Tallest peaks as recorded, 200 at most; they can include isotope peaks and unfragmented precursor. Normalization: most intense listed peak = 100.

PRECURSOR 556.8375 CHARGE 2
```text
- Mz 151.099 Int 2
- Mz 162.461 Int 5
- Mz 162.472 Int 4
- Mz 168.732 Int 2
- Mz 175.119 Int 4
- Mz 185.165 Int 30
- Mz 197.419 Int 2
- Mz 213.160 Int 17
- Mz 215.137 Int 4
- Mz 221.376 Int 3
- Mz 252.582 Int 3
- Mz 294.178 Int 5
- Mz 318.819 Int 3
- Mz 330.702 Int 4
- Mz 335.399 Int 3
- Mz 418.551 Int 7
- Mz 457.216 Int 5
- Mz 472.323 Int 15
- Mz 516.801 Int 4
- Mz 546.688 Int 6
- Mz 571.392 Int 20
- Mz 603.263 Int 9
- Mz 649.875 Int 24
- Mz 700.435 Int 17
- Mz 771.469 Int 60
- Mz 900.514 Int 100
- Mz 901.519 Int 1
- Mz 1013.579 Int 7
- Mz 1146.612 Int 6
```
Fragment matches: y1 +R at 175.119, y4 +ALL at 472.323, y5 +V at 571.392, y6 +E at 700.435, y7 +A at 771.469, y8 +E at 900.514, b2 +VL at 213.160, a2 at 185.165, y8 isotope at 901.519
Best hit: VLEAEVALLR 99%
Mods: none | Formula: C50H89N13O15 | Precursor error: +0.3 ppm | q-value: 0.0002 | From protein: Low molecular weight neuronal intermediate filament (neff1, A0A6P6MXY0) | Protein positions: 125-134 | Order not shown by the fragments: V1-L2, A7-L9

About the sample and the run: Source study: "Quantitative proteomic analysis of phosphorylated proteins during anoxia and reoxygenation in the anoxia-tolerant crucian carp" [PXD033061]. The sample was prepared from Carassius carassius. Conditions of this sample: material: brain; extract: phosphopeptides (TiO2 enrichment). The enzyme used for digestion was trypsin. The instrument used was Q Exactive.